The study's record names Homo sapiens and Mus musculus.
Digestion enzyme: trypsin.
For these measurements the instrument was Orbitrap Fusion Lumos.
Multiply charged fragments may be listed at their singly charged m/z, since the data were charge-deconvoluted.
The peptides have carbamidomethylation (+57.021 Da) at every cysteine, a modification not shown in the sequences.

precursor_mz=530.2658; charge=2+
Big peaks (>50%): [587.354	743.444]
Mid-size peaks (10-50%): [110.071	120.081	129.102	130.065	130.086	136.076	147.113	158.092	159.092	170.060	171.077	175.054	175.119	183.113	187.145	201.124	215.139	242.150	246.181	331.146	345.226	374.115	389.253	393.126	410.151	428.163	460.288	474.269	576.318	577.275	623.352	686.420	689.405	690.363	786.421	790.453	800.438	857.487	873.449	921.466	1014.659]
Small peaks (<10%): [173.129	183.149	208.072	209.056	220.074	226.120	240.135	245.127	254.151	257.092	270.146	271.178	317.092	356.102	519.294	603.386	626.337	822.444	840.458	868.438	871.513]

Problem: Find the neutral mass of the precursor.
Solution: 1058.517 Da, the result of (m/z minus 1.00728) times 2.

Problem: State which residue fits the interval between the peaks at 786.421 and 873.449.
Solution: With a residue mass of 87.032, serine (S) matches the gap of 87.028.

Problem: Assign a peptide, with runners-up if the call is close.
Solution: WSYYAITR (0.99)

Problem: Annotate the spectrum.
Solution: imm Y at 136.076, y1-17 at 158.092, imm W at 159.092, y1 at 175.119, y3 at 389.253, y4 at 460.288, y5 at 623.352, y6 at 786.421, y7 at 873.449

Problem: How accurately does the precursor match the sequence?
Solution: Calculated m/z 530.2665 implies an error of -1.4 ppm.